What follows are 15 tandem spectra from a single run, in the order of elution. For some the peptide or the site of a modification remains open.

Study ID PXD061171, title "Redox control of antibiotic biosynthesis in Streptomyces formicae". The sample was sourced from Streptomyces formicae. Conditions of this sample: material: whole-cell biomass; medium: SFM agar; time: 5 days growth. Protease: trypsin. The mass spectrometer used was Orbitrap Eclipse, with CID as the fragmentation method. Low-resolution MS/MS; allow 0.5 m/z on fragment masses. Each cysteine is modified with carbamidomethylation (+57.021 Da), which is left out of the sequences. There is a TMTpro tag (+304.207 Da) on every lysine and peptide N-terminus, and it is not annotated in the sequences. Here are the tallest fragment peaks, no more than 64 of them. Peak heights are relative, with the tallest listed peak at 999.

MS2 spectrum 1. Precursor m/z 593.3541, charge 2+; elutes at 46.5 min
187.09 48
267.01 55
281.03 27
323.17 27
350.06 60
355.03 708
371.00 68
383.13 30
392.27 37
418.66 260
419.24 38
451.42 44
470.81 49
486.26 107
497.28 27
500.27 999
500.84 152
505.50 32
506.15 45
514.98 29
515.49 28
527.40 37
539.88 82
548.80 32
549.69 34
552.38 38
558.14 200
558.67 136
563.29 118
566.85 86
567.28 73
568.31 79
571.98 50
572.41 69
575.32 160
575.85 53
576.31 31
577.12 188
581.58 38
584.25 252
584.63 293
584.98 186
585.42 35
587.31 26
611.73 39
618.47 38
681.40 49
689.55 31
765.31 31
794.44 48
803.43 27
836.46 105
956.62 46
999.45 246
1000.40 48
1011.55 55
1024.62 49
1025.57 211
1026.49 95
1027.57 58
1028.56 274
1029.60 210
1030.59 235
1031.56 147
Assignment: SLLAGGHAR, very likely, 90%
Fragment matches:
383.13	y_3
392.27	b_1
497.28	y_5
505.50	b_2
568.31	y_6
584.63	parent-H2O²⁺
618.47	b_3
681.40	y_7
689.55	b_4
794.44	y_8
803.43	b_6
1011.55	b_8

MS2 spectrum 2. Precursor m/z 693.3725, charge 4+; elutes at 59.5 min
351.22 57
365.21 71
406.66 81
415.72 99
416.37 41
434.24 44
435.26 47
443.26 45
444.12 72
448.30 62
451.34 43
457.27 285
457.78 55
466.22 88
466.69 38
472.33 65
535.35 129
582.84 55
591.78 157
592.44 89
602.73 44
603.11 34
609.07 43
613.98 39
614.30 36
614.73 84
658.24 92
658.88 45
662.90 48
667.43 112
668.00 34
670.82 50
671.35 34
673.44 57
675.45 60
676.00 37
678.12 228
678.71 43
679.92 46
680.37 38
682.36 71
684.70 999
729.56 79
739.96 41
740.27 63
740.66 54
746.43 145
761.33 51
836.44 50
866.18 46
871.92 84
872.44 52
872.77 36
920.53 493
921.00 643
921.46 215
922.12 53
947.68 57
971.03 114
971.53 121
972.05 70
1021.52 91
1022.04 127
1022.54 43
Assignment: TEGHTTPATLAARPDATSTDALLR, near certain, 99%
Fragment matches:
415.72	b_5²⁺
466.22	b_6²⁺
472.33	y_4
535.35	b_2
592.44	b_3
746.43	y_22³⁺
871.92	y_17²⁺
920.53	y_18²⁺
947.68	y_9
971.03	y_19²⁺
1022.04	y_20²⁺

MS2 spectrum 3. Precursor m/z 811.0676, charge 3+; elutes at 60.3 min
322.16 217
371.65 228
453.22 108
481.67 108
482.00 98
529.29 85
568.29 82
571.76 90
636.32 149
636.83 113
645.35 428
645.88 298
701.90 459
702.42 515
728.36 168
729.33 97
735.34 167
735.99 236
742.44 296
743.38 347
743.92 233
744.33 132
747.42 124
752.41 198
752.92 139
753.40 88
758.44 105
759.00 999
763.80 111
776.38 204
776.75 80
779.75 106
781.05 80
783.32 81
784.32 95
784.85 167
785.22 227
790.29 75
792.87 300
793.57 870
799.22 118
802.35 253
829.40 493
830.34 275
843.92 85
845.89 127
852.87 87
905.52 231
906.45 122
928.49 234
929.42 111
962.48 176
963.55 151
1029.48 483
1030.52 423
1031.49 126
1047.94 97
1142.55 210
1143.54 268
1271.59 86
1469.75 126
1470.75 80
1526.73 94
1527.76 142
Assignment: SHNVYGPTEITVTCTEYR, near certain, 99%
Fragment matches:
322.16	b_3²⁺
371.65	b_4²⁺
453.22	b_5²⁺
482.00	b_6²⁺
529.29	b_2
568.29	y_4
571.76	y_9²⁺
636.32	y_10²⁺ or b_9-H2O²⁺
645.35	b_9²⁺
701.90	b_10²⁺
728.36	y_5
729.33	y_5+i
735.34	y_12²⁺
742.44	b_4
743.38	b_11-H2O²⁺
752.41	b_11²⁺
763.80	y_13²⁺
792.87	b_12-H2O²⁺
829.40	y_6
830.34	y_6+i
845.89	y_14²⁺
905.52	b_5
906.45	b_5+i
928.49	y_7
929.42	y_7+i
962.48	b_6
1029.48	y_8
1142.55	y_9
1271.59	y_10
1469.75	y_12
1470.75	y_12+i
1526.73	y_13

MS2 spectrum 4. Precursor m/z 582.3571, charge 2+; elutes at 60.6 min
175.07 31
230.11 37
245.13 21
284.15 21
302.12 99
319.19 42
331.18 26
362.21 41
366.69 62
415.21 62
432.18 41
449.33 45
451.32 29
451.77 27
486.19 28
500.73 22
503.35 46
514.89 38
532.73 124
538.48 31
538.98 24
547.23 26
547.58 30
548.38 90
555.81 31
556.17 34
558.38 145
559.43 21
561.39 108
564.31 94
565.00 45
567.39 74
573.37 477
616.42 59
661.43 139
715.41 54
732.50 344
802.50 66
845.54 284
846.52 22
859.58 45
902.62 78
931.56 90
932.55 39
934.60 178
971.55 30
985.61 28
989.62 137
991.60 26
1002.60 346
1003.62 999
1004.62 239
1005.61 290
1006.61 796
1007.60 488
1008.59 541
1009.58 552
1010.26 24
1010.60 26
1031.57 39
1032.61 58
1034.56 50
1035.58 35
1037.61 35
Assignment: GSVLAIGSR, near certain, 99%
Fragment matches:
175.07	y_1
245.13	y_2-NH3
302.12	y_3-NH3
319.19	y_3
362.21	b_1
415.21	y_4-NH3
449.33	b_2
486.19	y_5-NH3
503.35	y_5
548.38	b_3
573.37	parent-H2O²⁺
616.42	y_6
661.43	b_4
732.50	b_5
802.50	y_8
845.54	b_6
846.52	b_6+i
902.62	b_7
971.55	b_8-H2O
989.62	b_8

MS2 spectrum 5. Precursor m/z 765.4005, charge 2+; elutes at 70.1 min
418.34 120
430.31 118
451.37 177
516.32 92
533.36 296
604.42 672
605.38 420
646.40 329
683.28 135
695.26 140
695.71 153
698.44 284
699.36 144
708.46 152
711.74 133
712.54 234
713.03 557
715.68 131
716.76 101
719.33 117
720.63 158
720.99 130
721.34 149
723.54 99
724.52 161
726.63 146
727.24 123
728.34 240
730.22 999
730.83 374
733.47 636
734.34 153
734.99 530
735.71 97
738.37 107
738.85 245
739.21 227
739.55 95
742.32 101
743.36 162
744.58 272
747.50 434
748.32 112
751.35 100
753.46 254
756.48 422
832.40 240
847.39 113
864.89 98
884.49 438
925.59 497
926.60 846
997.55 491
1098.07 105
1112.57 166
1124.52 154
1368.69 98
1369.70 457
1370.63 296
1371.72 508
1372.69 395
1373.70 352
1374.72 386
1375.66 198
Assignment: TYEGEIPGFGR, very likely, 90%
Fragment matches:
418.34	y_4-H2O
516.32	y_5-NH3
533.36	y_5
646.40	y_6
698.44	b_3
699.36	b_3+i
756.48	parent-H2O²⁺
832.40	y_8
884.49	b_5
997.55	b_6
1124.52	y_10

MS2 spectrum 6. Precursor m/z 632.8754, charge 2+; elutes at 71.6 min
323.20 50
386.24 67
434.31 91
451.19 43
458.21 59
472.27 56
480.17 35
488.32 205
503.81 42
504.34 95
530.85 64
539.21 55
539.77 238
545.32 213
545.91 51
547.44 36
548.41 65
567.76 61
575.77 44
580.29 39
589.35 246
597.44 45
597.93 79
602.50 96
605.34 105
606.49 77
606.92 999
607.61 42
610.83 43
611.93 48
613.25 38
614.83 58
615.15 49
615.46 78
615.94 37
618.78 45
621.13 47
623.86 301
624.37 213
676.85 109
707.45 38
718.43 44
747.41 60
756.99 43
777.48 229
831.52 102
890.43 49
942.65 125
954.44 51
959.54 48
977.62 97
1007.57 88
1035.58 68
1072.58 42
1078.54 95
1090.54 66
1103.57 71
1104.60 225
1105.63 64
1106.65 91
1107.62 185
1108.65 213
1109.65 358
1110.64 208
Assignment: ELTELSLR, near certain, 98%
Fragment matches:
434.31	b_1
488.32	y_4
547.44	b_2
623.86	parent-H2O²⁺
718.43	y_6
777.48	b_4
831.52	y_7
959.54	b_6-H2O
977.62	b_6
1072.58	b_7-H2O

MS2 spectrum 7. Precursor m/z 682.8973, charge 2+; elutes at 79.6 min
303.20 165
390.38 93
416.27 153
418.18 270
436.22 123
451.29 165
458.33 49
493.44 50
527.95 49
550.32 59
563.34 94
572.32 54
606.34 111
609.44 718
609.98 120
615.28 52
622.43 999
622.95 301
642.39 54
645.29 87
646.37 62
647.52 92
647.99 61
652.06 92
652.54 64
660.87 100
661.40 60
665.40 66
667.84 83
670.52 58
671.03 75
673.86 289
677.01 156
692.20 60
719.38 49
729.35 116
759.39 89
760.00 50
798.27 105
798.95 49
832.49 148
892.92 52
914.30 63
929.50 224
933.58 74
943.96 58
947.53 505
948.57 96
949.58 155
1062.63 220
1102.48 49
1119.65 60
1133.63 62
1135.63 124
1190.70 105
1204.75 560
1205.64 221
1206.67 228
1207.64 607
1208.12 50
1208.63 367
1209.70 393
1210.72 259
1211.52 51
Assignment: MGILLTEGAR, very likely, 90%
Fragment matches:
303.20	y_3
436.22	b_1
606.34	b_3
673.86	parent-H2O²⁺
719.38	b_4
759.39	y_7
832.49	b_5
929.50	y_9
933.58	b_6
1062.63	b_7
1119.65	b_8
1190.70	b_9

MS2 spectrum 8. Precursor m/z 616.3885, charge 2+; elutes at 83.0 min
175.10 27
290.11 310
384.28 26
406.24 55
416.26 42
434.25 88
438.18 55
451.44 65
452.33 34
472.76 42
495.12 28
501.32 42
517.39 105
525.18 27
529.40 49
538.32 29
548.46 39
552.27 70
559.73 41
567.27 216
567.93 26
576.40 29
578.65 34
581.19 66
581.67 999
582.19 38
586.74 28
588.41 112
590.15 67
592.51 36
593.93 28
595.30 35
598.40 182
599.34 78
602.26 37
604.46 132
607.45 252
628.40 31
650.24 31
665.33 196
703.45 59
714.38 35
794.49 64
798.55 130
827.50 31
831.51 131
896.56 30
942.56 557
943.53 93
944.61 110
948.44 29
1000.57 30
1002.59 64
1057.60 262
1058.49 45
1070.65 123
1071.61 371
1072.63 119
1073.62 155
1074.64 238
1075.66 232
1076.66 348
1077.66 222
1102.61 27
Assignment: EGLVQLLR, very likely, 90%
Fragment matches:
175.10	y_1
384.28	y_3-NH3
406.24	a_1
434.25	b_1
529.40	y_4
576.40	a_3
604.46	b_3
607.45	parent-H2O²⁺
628.40	y_5
703.45	b_4
798.55	y_7
831.51	b_5
944.61	b_6
1057.60	b_7
1058.49	b_7+i

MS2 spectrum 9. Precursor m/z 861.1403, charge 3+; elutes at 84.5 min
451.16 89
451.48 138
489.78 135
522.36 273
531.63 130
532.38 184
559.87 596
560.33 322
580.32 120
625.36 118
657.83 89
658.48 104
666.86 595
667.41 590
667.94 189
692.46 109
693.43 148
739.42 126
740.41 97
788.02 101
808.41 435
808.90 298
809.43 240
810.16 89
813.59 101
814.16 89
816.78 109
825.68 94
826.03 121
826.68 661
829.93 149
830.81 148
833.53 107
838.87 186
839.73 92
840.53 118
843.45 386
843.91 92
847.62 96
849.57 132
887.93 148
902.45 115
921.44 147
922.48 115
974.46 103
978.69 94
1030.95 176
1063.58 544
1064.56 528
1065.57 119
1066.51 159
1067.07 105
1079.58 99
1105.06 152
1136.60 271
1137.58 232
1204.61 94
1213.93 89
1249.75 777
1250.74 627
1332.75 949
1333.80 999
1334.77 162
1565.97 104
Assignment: QFLDIGTGLPTAPNLHEVAQR, near certain, 99%
Fragment matches:
532.38	y_9²⁺
580.32	b_2
666.86	y_12²⁺
693.43	b_3
739.42	y_6
808.41	b_4 or b_13²⁺
978.69	b_6
1063.58	y_9
1079.58	b_7
1136.60	b_8
1137.58	b_8+i
1249.75	b_9
1250.74	b_9+i
1332.75	y_12

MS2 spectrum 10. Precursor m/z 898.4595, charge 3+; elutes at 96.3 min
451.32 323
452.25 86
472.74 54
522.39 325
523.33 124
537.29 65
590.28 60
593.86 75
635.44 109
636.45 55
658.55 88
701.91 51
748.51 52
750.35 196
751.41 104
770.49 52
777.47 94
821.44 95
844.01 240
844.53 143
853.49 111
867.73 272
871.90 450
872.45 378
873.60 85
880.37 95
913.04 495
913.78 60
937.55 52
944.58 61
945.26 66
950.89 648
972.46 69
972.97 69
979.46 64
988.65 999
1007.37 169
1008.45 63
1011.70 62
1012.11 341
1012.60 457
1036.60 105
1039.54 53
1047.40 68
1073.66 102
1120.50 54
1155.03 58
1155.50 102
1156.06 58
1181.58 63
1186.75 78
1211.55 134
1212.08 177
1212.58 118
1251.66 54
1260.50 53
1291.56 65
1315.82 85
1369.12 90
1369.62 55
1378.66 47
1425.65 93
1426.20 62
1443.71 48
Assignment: LVVSAVAELESGNLDAACEQGTR, very likely, 90%
Fragment matches:
590.28	y_5
658.55	b_10²⁺
701.91	b_11²⁺
750.35	y_6
751.41	y_6+i
821.44	y_7
844.01	b_14²⁺
944.58	b_7
972.46	b_17²⁺
1007.37	y_9
1008.45	y_9+i
1039.54	y_20²⁺
1073.66	b_8
1120.50	y_10
1186.75	b_9
1291.56	y_12
1315.82	b_10
1378.66	y_13

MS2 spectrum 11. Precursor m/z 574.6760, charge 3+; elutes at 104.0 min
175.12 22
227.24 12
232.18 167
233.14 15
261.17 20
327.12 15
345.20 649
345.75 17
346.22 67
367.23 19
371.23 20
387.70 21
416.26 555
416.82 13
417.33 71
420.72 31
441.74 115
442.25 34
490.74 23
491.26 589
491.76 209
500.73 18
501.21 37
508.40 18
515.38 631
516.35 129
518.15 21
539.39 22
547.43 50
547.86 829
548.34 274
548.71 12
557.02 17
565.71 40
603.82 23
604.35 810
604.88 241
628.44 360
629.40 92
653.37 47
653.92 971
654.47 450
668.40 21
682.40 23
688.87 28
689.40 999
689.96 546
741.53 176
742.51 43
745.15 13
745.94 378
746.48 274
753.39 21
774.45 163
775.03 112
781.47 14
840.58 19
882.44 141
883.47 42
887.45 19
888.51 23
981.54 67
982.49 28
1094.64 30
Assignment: TFEAEVLLVAIGR, near certain, 99%
Fragment matches:
175.12	y_1
232.18	y_2
345.20	y_3
371.23	y_7²⁺
416.26	y_4
420.72	y_8²⁺
441.74	b_5²⁺
491.26	b_6²⁺
515.38	y_5
516.35	y_5+i
547.86	b_7²⁺
604.35	b_8²⁺
628.44	y_6
629.40	y_6+i
653.92	b_9²⁺
682.40	b_3
689.40	b_10²⁺
741.53	y_7
742.51	y_7+i
745.94	b_11²⁺
753.39	b_4
774.45	b_12²⁺
840.58	y_8
882.44	b_5
883.47	b_5+i
981.54	b_6
982.49	b_6+i
1094.64	b_7

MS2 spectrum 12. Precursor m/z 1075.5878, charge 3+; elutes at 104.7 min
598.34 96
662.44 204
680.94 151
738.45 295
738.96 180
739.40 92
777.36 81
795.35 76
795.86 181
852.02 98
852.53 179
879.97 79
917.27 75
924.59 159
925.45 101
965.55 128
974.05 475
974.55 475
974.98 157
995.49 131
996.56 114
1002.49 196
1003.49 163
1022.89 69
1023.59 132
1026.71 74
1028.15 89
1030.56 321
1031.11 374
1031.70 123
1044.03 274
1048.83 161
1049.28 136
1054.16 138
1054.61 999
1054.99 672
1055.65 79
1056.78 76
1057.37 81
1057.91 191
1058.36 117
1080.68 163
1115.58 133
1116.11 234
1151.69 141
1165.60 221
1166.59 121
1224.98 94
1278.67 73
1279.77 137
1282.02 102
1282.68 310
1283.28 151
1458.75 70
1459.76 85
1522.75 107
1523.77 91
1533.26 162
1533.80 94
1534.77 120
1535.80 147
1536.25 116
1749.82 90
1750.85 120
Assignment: VEKPQAVDNIEDIVAAFDGIM[+15.9949]VAR, very likely, 90%
Fragment matches:
662.44	y_6
680.94	b_7²⁺
738.45	b_8²⁺
777.36	y_7
795.86	b_9²⁺
852.02	b_10²⁺
924.59	y_8
925.45	y_8+i
974.05	b_12²⁺
995.49	y_9
1030.56	b_13²⁺
1116.11	b_15²⁺
1165.60	y_11
1166.59	y_11+i
1224.98	b_17²⁺
1278.67	y_12
1282.68	b_18²⁺
1458.75	b_8-NH3
1522.75	y_14
1523.77	y_14+i
1749.82	y_16
1750.85	y_16+i

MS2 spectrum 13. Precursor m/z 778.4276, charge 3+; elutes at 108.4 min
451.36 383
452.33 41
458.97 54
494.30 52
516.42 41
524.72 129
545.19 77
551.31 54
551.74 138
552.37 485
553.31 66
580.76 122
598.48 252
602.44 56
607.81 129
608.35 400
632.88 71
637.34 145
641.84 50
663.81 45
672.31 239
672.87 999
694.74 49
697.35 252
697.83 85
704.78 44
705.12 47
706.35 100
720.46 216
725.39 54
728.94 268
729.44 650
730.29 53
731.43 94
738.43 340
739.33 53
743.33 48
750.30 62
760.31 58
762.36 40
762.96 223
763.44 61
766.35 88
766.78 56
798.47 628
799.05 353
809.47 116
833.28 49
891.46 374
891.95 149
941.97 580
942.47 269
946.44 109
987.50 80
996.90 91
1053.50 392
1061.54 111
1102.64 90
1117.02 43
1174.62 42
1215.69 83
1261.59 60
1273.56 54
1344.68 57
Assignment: DPAAFELFSELAWTK, very likely, 90%
Fragment matches:
451.36	y_1
452.33	y_1+i
524.72	b_7²⁺
552.37	y_2
553.31	y_2+i
598.48	b_8²⁺
632.88	b_9-H2O²⁺
641.84	b_9²⁺
697.35	b_10-H2O²⁺
706.35	b_10²⁺
720.46	y_3-H2O
738.43	y_3
739.33	y_3+i
762.96	b_11²⁺
798.47	b_12²⁺
809.47	y_4
891.46	b_13²⁺
941.97	b_14²⁺

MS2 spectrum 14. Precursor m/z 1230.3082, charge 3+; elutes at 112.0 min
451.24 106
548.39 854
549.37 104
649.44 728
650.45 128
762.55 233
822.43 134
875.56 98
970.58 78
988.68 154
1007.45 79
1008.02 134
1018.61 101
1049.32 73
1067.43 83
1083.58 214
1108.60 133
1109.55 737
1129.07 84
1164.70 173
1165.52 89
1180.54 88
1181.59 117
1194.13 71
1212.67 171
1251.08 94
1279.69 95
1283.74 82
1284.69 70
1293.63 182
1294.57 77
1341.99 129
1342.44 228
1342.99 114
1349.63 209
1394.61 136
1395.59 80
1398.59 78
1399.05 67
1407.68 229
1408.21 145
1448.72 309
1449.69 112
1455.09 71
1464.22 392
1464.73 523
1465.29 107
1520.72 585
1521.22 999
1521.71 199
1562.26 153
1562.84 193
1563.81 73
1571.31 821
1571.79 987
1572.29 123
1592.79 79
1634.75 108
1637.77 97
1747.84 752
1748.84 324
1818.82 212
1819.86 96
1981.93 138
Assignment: EDDGDLTDALVDAIAYM[+15.9949]EEGGSILLLTPK, near certain, 99%
Fragment matches:
451.24	y_1
548.39	y_2
649.44	y_3
650.45	y_3+i
762.55	y_4
875.56	y_5
970.58	y_6-H2O
988.68	y_6
1194.13	b_19²⁺
1251.08	b_21²⁺
1349.63	b_10
1398.59	b_24-H2O²⁺
1407.68	b_24²⁺
1448.72	b_11
1449.69	b_11+i
1455.09	b_25-H2O²⁺
1464.22	b_25²⁺
1521.22	b_26²⁺
1571.31	b_27²⁺ or y_27²⁺
1634.75	b_13
1747.84	b_14
1748.84	b_14+i
1818.82	b_15
1819.86	b_15+i
1981.93	b_16

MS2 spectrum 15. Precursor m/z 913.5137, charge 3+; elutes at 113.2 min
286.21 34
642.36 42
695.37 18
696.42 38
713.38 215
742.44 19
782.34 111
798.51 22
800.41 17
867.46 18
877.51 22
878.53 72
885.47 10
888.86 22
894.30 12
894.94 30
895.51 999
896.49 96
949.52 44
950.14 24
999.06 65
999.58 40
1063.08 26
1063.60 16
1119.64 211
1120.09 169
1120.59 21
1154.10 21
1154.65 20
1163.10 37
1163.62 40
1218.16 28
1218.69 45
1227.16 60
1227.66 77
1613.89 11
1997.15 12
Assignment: QGPVLTAVLDDTVGNLVQISQPIG, toss-up, 60%
Fragment matches:
286.21	y_3
742.44	y_7
782.34	b_5-NH3
798.51	b_13-H2O²⁺
949.52	b_16²⁺
999.06	b_17²⁺
1063.08	b_18²⁺
1119.64	b_19²⁺
1154.10	b_20-H2O²⁺
1163.62	b_20²⁺
1218.16	b_21-H2O²⁺
1227.66	b_21²⁺
1613.89	b_13
1997.15	b_17